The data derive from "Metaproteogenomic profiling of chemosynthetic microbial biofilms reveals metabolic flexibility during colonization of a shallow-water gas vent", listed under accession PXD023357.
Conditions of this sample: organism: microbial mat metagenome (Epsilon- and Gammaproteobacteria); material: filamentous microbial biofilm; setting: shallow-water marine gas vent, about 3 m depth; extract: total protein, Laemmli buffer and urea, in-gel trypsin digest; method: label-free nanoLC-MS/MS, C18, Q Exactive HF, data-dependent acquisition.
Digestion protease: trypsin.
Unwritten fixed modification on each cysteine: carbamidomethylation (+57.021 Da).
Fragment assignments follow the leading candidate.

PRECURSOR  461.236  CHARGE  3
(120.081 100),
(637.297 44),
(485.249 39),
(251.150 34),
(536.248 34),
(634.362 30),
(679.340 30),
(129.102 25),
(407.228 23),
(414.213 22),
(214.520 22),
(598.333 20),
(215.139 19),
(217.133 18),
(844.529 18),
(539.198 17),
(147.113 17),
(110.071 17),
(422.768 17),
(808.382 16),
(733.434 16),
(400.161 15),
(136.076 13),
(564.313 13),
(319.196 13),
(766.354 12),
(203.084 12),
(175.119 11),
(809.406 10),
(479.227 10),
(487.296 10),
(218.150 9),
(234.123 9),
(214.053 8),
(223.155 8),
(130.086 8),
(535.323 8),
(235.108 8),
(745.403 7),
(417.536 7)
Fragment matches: 120.081 imm(F), 637.297 y6, 485.249 b4, 251.150 b2, 536.248 y5, 129.102 y1-H2O, 414.213 b3, 598.333 b5, 147.113 y1, 110.071 imm(H), 136.076 imm(Y), 319.196 y3, 766.354 y7-H2O, 479.227 y4, 218.150 y2, 234.123 b4-H2O++, 223.155 a2, 130.086 y1-NH3, 235.108 int YA, 745.403 b6
Putative IDs:
1. LHYALFTGCTAK	0.99
Theoretical neutral mass: 1380.6860 Da
Intensity explained: 58%
Backbone bonds with an ion: 10 of 11
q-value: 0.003
Observed mass: 1380.686 Da
Termini: one end was not made by the enzyme
Residues the ladder does not order: L1-H2